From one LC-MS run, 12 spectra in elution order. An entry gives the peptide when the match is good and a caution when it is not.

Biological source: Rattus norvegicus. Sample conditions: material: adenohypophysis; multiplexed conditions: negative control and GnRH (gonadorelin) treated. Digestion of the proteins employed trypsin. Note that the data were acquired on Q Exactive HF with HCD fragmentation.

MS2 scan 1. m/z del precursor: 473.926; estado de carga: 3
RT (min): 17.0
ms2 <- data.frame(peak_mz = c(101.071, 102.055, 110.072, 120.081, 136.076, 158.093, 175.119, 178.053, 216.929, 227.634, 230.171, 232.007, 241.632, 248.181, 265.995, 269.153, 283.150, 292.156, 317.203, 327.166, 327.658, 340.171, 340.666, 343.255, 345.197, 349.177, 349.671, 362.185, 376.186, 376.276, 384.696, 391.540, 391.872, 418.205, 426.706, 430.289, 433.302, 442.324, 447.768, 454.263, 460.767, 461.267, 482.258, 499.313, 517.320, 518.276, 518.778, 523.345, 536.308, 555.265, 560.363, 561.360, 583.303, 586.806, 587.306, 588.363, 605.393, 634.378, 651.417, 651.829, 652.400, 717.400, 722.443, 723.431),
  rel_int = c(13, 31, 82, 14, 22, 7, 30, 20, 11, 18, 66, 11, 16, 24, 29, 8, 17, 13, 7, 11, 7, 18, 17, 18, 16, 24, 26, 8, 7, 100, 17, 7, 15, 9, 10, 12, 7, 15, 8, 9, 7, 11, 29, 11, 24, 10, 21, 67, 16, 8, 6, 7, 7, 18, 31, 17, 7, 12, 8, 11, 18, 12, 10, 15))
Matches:
#1 [TMT6plex]-DHTN[Deamidated]AQFK[TMT6plex], probability 50%
#2 [TMT6plex]-DHTNAQ[Deamidated]FK[TMT6plex], probability 50%
Assignments under the best match:
immonium Q	101.071
immonium H	110.072
immonium F	120.081
whole tag	230.171
b2^2	241.632
b3-H2O^2	283.150
b3^2	292.156
a1	317.203
b4-H2O^2	340.666
b1	345.197
b4^2	349.671
b5-H2O^2	376.186
y1	376.276
a2	454.263
b2	482.258
y2	523.345
b3	583.303
y3-NH3	634.378
y4	722.443

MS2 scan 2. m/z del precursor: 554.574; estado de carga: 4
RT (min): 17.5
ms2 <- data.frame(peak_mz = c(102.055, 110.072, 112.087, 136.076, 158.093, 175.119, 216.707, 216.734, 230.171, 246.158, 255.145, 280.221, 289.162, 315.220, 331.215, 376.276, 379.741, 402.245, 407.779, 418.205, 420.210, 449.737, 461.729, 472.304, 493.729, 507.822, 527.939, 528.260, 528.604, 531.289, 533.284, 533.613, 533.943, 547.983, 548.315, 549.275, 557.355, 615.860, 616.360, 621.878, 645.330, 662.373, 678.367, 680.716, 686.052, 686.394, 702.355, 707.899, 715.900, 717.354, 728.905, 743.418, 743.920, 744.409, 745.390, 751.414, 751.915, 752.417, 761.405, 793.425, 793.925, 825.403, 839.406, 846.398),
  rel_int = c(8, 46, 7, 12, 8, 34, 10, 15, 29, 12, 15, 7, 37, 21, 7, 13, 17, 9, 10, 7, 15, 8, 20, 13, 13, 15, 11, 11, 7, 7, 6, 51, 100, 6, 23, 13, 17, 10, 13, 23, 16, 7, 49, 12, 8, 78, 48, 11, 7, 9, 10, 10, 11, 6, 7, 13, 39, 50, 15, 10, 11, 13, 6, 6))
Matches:
#1 [TMT6plex]-TVGEEQK[TMT6plex]PEEPK[TMT6plex]R at M+1, probability 60%
#2 other, probability 40%
Assignments:
immonium E	102.055
immonium R-NH3	112.087
y1-NH3	158.093
y1	175.119
whole tag	230.171
y3^2	315.220
b1	331.215
y4^2	379.741
b7^2	615.860
b4	616.360
b12^3	680.716
b9^2	728.905
b5	745.390
b10^2	793.425
b10^2 M+1	793.925

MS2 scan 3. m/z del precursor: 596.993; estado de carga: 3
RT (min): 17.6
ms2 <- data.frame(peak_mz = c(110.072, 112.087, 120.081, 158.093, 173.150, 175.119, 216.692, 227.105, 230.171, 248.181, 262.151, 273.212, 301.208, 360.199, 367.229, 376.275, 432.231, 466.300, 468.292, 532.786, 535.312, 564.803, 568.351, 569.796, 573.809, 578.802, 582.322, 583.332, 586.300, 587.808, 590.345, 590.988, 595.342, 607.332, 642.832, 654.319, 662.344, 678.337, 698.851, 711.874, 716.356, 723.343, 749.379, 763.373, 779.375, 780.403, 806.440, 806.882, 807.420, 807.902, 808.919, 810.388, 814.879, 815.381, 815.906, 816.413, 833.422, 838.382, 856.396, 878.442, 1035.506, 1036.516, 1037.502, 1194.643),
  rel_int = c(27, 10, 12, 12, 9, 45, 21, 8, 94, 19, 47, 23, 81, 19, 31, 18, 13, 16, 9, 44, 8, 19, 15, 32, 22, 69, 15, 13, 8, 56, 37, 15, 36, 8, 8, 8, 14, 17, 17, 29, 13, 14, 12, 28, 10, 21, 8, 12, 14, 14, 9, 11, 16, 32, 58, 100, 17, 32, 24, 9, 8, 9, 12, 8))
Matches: no confident match

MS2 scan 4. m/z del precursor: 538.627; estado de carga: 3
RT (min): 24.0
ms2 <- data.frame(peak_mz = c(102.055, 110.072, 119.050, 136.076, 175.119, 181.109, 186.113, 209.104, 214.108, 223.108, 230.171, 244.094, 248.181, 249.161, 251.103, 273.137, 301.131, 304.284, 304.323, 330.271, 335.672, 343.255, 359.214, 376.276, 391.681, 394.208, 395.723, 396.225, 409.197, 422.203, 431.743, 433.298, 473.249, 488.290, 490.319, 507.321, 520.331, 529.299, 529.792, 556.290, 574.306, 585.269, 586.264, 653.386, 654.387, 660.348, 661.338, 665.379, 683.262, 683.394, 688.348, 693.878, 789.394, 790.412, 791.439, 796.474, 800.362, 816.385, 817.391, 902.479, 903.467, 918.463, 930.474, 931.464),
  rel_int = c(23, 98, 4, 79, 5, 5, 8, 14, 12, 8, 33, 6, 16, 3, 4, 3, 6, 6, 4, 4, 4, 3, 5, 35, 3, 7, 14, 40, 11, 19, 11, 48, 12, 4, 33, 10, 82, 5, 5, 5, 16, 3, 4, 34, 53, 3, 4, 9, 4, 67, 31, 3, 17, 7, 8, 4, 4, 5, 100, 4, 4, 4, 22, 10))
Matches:
#1 [TMT6plex]-ENTNEIYSGK[TMT6plex] at M+1, probability 99%
Assignments:
immonium E	102.055
immonium Y	136.076
internal YS-CO	223.108
whole tag	230.171
internal NE	244.094
internal YS	251.103
b1	359.214
y1	376.276
y2	433.298
y3	520.331
b3-H2O	556.290
b3	574.306
a4	660.348
y4-H2O	665.379
y4	683.394
b4	688.348
a5	789.394
y5	796.474
b5-NH3	800.362
b5	817.391
a6	902.479
b6	930.474

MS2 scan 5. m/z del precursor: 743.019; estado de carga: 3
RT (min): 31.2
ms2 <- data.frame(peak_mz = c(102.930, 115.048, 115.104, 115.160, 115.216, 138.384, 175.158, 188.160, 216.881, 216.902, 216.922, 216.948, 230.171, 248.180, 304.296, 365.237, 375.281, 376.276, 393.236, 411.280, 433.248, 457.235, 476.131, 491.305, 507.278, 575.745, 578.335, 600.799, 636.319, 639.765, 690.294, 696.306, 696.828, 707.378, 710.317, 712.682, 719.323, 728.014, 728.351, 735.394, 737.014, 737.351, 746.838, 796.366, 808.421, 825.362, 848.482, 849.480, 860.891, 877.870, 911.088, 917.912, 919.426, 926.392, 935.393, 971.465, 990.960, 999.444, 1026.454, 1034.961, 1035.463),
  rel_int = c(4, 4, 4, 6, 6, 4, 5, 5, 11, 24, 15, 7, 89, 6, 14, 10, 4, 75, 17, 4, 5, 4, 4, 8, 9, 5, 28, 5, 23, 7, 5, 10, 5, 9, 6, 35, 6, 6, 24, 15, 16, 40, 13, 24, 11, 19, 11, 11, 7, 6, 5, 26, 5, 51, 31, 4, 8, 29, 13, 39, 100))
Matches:
#1 [TMT6plex]-YNEVLTQC[Carbamidomethyl]C[Carbamidomethyl]TESDK[TMT6plex], carrying a sodium ion in place of a proton (+21.982 Da) at an undetermined site, probability 90%
Assignments:
whole tag	230.171
a1	365.237
y1	376.276
b1	393.236
y2	491.305
b2	507.278
y7^2	575.745
y3	578.335
b3	636.319
y8^2	639.765
y9^2	690.294
b4	735.394
precursor-H2O^3	737.014
precursor-NH3^3	737.351
y10^2	746.838
y11^2	796.366
b5	848.482
b5 M+1	849.480
y12^2	860.891
y13^2	917.912

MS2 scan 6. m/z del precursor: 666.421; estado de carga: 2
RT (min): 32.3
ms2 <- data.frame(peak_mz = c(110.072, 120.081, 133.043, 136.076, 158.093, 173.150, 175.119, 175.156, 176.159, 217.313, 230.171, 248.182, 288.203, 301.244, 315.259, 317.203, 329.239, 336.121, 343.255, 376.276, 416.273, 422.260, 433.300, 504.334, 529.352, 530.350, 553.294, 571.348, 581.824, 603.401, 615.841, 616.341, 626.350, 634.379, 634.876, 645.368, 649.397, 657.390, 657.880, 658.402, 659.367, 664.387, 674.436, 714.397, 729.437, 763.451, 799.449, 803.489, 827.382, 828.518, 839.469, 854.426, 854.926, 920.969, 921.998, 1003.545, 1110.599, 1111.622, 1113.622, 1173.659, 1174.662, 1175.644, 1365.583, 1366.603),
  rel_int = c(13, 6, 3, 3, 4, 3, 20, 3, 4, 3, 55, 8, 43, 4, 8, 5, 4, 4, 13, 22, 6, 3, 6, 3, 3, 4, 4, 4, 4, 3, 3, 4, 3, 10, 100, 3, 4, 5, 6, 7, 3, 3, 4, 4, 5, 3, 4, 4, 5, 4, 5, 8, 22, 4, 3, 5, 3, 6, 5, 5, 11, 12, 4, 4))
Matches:
#1 [TMT6plex]-SVLQ[Deamidated]AVQK[TMT6plex], probability 85%
#2 [TMT6plex]-SVIQ[Deamidated]AVQK[TMT6plex], probability 5%
Assignments under the best match:
whole tag	230.171
b1	317.203
y1	376.276
b2	416.273
y2	504.334
b3	529.352
y3	603.401
b4	658.402
y4	674.436
b5	729.437
y5	803.489
b6	828.518

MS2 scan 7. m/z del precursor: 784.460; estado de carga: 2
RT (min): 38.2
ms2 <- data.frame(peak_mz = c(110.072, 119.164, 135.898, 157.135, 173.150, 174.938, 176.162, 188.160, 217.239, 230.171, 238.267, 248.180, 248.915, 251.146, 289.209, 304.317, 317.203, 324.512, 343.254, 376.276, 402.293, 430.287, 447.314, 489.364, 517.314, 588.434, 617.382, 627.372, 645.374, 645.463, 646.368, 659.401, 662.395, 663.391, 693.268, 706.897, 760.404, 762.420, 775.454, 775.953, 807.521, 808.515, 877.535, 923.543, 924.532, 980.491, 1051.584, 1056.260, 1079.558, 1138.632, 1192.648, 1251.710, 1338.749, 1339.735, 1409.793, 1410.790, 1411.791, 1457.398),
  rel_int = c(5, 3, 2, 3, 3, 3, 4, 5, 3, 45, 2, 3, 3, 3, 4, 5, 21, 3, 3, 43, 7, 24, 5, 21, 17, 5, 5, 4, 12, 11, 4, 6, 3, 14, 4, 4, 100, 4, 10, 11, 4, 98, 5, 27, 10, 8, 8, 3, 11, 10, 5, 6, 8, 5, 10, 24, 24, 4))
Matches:
#1 [TMT6plex]-SLSQN[Deamidated]YGVLK[TMT6plex], probability 99%
Assignments:
whole tag	230.171
a1	289.209
b1	317.203
y1	376.276
a2	402.293
b2	430.287
y2	489.364
b3	517.314
y3	588.434
a4	617.382
b4-H2O	627.372
b4	645.374
b5	760.404
precursor-H2O^2	775.454
precursor-NH3^2	775.953
y5	808.515
y6	923.543
b7	980.491
b8	1079.558
y8	1138.632
b9	1192.648
y9	1251.710

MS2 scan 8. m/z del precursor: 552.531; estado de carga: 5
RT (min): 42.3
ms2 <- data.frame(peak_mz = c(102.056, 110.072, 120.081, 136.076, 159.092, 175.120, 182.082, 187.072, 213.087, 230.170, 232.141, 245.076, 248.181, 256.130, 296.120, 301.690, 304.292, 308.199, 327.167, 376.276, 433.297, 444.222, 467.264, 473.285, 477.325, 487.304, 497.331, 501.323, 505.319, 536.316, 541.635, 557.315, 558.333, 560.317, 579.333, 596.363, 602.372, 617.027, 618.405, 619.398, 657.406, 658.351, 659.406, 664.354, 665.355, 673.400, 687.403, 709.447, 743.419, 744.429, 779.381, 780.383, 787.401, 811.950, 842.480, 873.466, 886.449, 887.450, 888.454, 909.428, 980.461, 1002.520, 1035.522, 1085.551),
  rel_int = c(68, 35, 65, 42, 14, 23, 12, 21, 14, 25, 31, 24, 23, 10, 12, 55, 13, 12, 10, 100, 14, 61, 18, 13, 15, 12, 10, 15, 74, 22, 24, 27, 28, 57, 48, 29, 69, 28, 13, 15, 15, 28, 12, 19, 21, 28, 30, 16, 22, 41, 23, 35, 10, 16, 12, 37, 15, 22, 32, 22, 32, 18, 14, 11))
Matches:
#1 [TMT6plex]-NK[TMT6plex]LEESQPTHLIPPLPEK[TMT6plex] at M+1, probability 60%
#2 other, probability 40%
Assignments:
immonium E	102.056
immonium H	110.072
whole tag	230.170
y3^2	301.690
internal IPP	308.199
internal QPT	327.167
y1	376.276
y2-H2O	487.304
y2	505.319
b10^3	541.635
b11^3	579.333
y3	602.372
b12^3	617.027
b9^2	743.419
b10^2	811.950

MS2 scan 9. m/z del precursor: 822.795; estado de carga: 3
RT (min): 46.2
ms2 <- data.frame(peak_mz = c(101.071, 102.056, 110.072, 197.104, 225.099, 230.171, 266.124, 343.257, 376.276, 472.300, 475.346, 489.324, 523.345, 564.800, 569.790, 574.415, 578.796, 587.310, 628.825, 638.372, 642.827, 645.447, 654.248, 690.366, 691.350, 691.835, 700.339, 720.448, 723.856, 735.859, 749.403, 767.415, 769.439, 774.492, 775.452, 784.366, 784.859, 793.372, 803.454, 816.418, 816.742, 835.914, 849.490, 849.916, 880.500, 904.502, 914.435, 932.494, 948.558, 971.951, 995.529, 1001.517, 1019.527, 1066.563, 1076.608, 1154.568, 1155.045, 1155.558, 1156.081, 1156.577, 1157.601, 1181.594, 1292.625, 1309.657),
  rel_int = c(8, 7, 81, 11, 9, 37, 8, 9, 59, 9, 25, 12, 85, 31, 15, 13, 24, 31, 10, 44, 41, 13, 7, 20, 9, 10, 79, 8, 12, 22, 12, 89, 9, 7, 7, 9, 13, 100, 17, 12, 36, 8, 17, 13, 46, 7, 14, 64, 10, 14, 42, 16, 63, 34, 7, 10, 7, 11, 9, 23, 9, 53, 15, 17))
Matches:
#1 [TMT6plex]-YTLIEVQGEAETQEAVVK[TMT6plex] at M+1, probability 90%
Assignments:
immonium Q	101.071
immonium E	102.056
whole tag	230.171
y1	376.276
y2	475.346
y3	574.415
y4	645.447
b4	720.448
y5	774.492
b5	849.490
b6	948.558
b7	1076.608

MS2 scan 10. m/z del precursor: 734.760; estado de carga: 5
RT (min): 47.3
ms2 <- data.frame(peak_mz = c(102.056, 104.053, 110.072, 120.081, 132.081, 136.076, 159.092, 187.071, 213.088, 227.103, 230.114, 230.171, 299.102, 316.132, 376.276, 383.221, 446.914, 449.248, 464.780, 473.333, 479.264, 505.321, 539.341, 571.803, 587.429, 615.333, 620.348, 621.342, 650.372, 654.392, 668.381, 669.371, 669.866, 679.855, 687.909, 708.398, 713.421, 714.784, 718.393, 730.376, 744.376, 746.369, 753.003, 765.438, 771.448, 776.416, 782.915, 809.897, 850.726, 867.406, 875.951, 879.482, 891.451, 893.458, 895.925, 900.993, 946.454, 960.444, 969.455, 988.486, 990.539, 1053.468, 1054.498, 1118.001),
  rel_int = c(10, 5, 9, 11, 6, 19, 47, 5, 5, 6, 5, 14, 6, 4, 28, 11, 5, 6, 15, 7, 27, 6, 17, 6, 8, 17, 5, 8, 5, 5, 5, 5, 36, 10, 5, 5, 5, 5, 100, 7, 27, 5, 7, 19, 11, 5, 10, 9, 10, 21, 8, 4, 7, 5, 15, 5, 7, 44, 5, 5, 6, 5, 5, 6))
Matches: no reliable match

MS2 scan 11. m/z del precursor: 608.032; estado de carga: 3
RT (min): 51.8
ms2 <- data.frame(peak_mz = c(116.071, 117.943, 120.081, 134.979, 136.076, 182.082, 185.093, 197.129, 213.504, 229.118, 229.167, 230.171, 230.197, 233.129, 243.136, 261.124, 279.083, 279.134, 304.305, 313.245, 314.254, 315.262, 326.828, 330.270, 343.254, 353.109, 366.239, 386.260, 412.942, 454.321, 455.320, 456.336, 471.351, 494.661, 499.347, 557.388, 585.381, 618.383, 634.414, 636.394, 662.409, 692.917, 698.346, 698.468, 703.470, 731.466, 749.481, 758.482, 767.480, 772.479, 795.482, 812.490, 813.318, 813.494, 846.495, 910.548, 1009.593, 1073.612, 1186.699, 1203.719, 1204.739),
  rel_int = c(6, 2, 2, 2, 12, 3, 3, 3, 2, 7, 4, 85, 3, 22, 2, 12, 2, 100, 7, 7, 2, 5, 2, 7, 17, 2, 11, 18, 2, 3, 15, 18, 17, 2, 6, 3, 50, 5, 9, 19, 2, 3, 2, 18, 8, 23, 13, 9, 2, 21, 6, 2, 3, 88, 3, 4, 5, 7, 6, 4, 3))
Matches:
#1 [TMT6plex]-LLEIDPYLK[TMT6plex]PY, probability 99%
Assignments:
immonium Y	136.076
y1	182.082
internal ID	229.118
whole tag	230.171
internal LE	243.136
y2-H2O	261.124
y2	279.134
a1	315.262
b1	343.254
internal K[TMT6plex]P	455.320
b2	456.336
internal LK[TMT6plex]	471.351
a3	557.388
b3	585.381
y3-H2O	618.383
internal YLK[TMT6plex]	634.414
y3	636.394
b4	698.468
y4-H2O	731.466
y4	749.481
b9^2	772.479
b5-H2O	795.482
b10-NH3^2	812.490
b5	813.494
b6	910.548
y6	1009.593
b7	1073.612
b8	1186.699

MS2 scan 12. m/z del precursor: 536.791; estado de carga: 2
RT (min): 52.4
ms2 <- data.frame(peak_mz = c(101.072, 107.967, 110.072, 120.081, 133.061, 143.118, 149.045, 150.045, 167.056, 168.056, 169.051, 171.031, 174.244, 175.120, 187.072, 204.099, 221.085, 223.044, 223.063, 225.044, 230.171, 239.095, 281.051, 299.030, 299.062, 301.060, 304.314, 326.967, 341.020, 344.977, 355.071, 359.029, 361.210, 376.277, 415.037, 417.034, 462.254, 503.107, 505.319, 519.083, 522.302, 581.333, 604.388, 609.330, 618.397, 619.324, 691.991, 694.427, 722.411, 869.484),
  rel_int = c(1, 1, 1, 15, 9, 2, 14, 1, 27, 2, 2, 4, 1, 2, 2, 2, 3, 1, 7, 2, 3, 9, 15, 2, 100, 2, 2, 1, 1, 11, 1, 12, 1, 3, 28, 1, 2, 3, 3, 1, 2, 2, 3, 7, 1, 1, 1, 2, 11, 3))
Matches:
#1 [TMT6plex]-MTFLFAN, probability 80%
#2 other, probability 20%
Assignments:
immonium F	120.081
y1	133.061
y2-NH3	187.072
y2	204.099
whole tag	230.171
b1	361.210
b2	462.254
a3	581.333
b3	609.330
b4	722.411
b5	869.484